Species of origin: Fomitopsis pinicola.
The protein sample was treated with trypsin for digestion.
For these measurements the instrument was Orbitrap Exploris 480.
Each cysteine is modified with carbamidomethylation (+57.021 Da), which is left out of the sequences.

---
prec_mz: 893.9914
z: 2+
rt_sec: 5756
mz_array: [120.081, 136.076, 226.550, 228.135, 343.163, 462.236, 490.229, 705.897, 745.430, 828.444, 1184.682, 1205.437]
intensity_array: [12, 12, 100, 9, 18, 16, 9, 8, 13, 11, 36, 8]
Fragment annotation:
y6	745.430
y11	1184.682
b2	228.135
b3	343.163
b4	490.229
y15-H2O++	828.444
a4	462.236
immonium F	120.081
Proposed peptide: LNDFLPAGLTPTWTIK
Estimated confidence: 0.90
Other possibilities: -
Elemental formula: C85H131N19O23 | Calculated monoisotopic mass: 1785.9665 Da | Error: +1.0 ppm | Explained intensity: 49%